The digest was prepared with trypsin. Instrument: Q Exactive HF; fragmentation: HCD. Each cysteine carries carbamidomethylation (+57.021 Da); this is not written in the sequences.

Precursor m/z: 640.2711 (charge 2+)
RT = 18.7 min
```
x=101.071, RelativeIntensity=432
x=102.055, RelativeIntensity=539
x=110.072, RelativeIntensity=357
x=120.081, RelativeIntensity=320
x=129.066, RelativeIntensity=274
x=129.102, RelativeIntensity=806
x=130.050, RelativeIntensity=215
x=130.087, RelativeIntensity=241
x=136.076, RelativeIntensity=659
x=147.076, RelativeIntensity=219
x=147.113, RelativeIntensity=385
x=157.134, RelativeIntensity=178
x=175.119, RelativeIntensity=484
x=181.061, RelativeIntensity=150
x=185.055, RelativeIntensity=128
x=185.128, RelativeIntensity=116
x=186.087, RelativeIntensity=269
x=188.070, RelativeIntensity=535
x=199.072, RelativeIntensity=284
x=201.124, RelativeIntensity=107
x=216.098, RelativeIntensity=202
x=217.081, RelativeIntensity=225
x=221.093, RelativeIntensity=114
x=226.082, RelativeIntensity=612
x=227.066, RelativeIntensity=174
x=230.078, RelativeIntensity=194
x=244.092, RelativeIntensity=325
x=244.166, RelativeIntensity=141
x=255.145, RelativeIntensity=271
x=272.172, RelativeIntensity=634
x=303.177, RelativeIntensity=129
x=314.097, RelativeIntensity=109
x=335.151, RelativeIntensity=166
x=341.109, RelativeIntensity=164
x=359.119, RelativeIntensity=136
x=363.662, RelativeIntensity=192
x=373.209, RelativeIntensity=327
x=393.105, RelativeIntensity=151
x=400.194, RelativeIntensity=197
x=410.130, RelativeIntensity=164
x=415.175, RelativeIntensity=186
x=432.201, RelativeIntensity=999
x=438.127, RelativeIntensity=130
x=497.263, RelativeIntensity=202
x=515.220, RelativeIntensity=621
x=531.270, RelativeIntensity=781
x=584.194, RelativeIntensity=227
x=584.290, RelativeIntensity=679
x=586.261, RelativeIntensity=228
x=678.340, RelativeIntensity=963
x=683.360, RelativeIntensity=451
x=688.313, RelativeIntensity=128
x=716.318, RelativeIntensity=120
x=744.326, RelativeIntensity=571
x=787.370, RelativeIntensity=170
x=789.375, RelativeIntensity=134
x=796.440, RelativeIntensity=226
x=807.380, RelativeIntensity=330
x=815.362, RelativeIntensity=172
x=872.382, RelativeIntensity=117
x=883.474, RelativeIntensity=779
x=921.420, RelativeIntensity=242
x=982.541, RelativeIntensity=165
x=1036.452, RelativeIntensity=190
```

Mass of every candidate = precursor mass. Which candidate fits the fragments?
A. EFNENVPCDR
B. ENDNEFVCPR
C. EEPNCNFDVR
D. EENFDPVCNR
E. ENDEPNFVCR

(B)
The counts of b and y ions that match are 1 for A, 10 for B, 1 for C, 1 for D and 6 for E.

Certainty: near certain
Annotation:
102.06: a1
120.08: Imm-F
175.12: y1
216.10: a2
226.08: b2-H2O
227.07: b2-NH3
244.09: b2
255.15: y2-NH3
272.17: y2
341.11: b3-H2O
359.12: b3
415.18: y3-NH3
432.20: y3
531.27: y4
584.19: b5-H2O
678.34: y5
789.38: y6-H2O
807.38: y6
921.42: y7
1036.45: y8